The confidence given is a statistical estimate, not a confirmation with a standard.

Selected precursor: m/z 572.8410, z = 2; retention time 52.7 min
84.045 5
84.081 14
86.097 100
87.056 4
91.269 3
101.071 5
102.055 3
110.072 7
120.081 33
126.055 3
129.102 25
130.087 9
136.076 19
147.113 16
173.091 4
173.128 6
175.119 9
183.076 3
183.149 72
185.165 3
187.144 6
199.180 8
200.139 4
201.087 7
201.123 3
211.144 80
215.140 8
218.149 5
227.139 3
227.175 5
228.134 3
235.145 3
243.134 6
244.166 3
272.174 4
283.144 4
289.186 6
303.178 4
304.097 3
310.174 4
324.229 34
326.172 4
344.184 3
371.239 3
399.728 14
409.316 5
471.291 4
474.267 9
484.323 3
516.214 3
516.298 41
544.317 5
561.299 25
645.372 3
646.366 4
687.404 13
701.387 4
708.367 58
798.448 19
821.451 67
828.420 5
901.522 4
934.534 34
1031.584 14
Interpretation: IPLLFSGQAAK
Match confidence: 99%
Close rivals: -
PTMs: none
Monoisotopic mass: 1143.6652 Da
Precursor mass error: +2.0 ppm
Share of listed intensity explained: 76%
Cleavages seen: 9 of 10
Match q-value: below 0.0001
Measured neutral mass: 1143.667 Da
Order not shown by the fragments: G7-Q8
Annotation: 147.113 = y1 +K, 218.149 = y2 +A, 289.186 = y3 +A, 474.267 = y5 +GQ, 561.299 = y6 +S, 708.367 = y7 +F, 821.451 = y8 +L, 934.534 = y9 +L, 1031.584 = y10 +P, 516.298 = y10++, 211.144 = b2 +IP, 324.229 = b3 +L, 129.102 = y1-H2O, 130.087 = y1-NH3, 200.139 = y2-H2O, 201.123 = y2-NH3, 183.149 = a2, 199.180 = internal LL-CO, 227.175 = internal LL, 84.045 = imm. Q-NH3, 84.081 = imm. K-NH3, 86.097 = imm. L/I, 101.071 = imm. Q, 120.081 = imm. F

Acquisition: Species of origin: Maribacter sp. MAR_2009_72. Cells pelleted, bead-beating lysis, short SDS-PAGE run, in-gel trypsin digestion, C18 desalting; EASY-nLC 1200 with self-packed C18 column, 85 min gradient, Q Exactive HF data-dependent top 15 acquisition, label-free quantification. The sample: strain: MAR_2009_72 (DSM 29384); material: cells; medium: HaHa_100V with 0.3 g/L casamino acids; treatment: galactose; dose: 2 g/L; time: harvest at OD600 0.25. For digestion, trypsin was used. Peptides were fragmented with HCD and the spectra were recorded on Q Exactive HF.